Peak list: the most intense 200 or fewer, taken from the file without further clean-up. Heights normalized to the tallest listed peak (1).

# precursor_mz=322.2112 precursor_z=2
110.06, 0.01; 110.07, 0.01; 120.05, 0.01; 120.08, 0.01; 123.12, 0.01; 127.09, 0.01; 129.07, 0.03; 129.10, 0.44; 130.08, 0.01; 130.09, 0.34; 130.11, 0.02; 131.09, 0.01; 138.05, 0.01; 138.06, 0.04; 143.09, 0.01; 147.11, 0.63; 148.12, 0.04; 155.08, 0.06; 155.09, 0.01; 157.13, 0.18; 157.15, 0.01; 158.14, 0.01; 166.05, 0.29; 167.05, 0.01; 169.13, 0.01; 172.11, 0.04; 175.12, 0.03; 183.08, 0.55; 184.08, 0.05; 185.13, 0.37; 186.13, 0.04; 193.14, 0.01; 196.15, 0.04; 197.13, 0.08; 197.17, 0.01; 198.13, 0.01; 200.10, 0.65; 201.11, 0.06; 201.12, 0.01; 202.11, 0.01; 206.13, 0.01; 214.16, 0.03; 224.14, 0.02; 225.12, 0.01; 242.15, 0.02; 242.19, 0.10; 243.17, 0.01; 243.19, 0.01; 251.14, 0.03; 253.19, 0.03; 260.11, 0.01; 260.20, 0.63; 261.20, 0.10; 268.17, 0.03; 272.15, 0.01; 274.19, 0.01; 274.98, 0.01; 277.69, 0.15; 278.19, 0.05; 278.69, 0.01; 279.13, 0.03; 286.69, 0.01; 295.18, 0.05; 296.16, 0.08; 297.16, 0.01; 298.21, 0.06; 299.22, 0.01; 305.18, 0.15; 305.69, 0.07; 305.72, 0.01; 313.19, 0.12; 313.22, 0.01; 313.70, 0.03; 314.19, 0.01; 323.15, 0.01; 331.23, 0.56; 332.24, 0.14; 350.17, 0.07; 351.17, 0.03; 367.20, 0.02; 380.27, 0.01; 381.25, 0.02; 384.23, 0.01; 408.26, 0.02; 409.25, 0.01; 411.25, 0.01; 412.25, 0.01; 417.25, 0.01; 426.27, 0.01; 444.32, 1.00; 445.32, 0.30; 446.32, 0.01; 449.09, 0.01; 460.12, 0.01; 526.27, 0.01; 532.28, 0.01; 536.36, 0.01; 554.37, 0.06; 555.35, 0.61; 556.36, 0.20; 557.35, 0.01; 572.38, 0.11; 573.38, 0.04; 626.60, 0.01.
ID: AQIALK
Estimated probability: 50%
Could also be: AQLALK (50%)
The I/L forms fit the peaks equally well.
Measured neutral mass: 642.408 Da
Fragment annotation (best match): 444.32 (y(4)), 200.10 (b(2)), 147.11 (y(1)), 260.20 (y(2)), 555.35 (y(5)-NH3), 331.23 (y(3)), 183.08 (b(2)-NH3), 129.10 (y(1)-H2O), 185.13 (internal IA), 130.09 (y(1)-NH3), 445.32 (y(4) isotope), 556.36 (y(5)-NH3 isotope), 157.13 (internal IA-CO), 332.24 (y(3) isotope), 313.19 (b(3)), 572.38 (y(5)), 242.19 (y(2)-H2O), 261.20 (y(2) isotope), 296.16 (b(3)-NH3), 298.21 (internal IAL), 201.11 (b(2) isotope), 184.08 (b(2)-NH3 isotope), 295.18 (b(3)-H2O), 172.11 (a(2)), 573.38 (y(5) isotope), 186.13 (internal IA isotope), 148.12 (y(1) isotope), 313.70 (precursor-NH3++), 214.16 (internal QI-CO), 130.11 (y(1)-H2O isotope), 367.20 (b(4)-NH3), 242.15 (internal QI), 446.32 (y(4) 2nd isotope), 314.19 (b(3) isotope), 557.35 (y(5)-NH3 2nd isotope), 384.23 (b(4)), 243.19 (y(2)-H2O isotope), 131.09 (y(1)-NH3 isotope), 299.22 (internal IAL isotope), 286.69 (y(5)++), 243.17 (y(2)-NH3), 426.27 (internal QIAL), 158.14 (internal IA-CO isotope), 297.16 (b(3)-NH3 isotope)

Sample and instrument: Species: Homo sapiens. Protease for the digest: trypsin. Fragmentation | HCD.